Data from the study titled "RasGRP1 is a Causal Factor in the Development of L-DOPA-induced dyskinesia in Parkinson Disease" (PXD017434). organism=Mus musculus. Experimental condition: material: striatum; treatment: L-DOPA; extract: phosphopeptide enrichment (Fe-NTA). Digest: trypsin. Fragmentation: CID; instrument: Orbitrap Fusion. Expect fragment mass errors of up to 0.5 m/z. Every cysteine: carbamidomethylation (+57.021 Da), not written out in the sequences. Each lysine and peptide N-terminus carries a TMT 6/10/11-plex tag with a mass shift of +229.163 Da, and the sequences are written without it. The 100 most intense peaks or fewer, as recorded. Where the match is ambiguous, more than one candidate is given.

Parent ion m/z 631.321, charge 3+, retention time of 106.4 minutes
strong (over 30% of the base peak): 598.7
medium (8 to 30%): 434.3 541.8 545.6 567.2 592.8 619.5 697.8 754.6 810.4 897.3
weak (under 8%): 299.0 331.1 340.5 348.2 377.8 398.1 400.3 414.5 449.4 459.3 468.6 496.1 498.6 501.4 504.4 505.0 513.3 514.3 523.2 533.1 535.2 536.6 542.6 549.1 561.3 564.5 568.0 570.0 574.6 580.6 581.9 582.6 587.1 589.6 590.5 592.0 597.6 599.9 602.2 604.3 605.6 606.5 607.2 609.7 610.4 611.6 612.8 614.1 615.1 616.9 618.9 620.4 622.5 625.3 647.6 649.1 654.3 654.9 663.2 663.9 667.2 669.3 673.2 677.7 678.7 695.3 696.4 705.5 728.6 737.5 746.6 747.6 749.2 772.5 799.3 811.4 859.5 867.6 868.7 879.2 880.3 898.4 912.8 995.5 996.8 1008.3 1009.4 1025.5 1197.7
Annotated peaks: 754.6 is b_6+; 434.3 is b_7++; 697.8 is b_5+ or b_12-H3PO4++; 897.3 is y_7+; 541.8 is b_9++; 567.2 is y_4+; 810.4 is y_6+; 867.6 is b_7+; 513.3 is y_8++; 533.1 is b_9-H2O++; 414.5 is b_2+; 498.6 is b_8++; 898.4 is y_7+ 13C; 868.7 is b_7+ 13C; 449.4 is y_7++; 695.3 is y_5+; 746.6 is b_13-H3PO4++; 696.4 is y_5+ 13C; 811.4 is y_6+ 13C
Plausible peptides:
1. ALPSVGLQSDQS[Phospho]PQR - near certain
Elemental formula: C74[13C]4H132N22[15N]O29P; Explained intensity: 35%; Protein: Anion exchange protein 3 (Slc4a3, P16283)